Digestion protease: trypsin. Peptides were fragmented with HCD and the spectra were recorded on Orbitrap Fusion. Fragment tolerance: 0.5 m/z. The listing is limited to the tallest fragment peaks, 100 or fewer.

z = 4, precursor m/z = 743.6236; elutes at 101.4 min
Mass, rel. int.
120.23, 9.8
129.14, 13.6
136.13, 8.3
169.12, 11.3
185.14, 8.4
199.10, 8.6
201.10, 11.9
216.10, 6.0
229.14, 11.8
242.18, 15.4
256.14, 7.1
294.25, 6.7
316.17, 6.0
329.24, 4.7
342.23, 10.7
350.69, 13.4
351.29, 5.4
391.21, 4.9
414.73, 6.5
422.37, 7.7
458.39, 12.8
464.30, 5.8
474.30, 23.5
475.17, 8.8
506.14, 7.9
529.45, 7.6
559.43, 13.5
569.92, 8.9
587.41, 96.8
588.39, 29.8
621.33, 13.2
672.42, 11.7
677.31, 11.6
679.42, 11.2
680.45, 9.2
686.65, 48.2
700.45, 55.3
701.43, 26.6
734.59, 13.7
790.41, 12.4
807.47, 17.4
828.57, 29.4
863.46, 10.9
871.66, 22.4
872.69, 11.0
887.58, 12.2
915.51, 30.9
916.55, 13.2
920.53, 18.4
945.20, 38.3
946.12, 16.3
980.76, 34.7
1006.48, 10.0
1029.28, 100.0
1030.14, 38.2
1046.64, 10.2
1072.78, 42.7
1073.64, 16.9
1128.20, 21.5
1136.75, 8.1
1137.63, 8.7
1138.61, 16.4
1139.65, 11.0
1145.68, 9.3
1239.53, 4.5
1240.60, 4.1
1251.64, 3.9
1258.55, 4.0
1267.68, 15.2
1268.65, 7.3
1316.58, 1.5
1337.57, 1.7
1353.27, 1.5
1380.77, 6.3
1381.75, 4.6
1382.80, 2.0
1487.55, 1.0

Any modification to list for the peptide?
None to report.

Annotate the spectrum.
120.23 is imm F, 129.14 is a1 or y1-H2O, 256.14 is b2, 294.25 is b5^2, 350.69 is b6^2, 414.73 is b7^2, 422.37 is y3, 458.39 is b8^2, 474.30 is b4, 475.17 is b4 isotope, 569.92 is y9^2, 587.41 is b5, 588.39 is b5 isotope, 672.42 is a6, 679.42 is y5, 686.65 is y17^3, 700.45 is b6, 701.43 is b6 isotope, 790.41 is y6-NH3, 807.47 is y6, 828.57 is b7, 871.66 is y14^2, 887.58 is a8, 915.51 is b8, 916.55 is b8 isotope, 920.53 is y7, 945.20 is y15^2, 980.76 is y16^2, 1029.28 is y17^2, 1072.78 is y18^2, 1136.75 is y19^2, 1138.61 is y9, 1139.65 is y9 isotope, 1267.68 is y10, 1268.65 is y10 isotope, 1380.77 is y11, 1381.75 is y11 isotope

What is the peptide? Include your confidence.
RVSMILQSPAFCEELESMIQEQFKK
P(correct): 99%
Other candidates: n/a

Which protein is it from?
Alpha-adducin (Add1, Q9QYC0), residues 57 to 81.

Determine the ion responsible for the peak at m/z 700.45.
Ion b6 is the peak at m/z 700.45: the first 6 residues (RVSMIL), charge 1+.

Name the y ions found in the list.
y3, y5, y6, y7, y9, y10, y11, y14, y15, y16, y17, y18 and y19.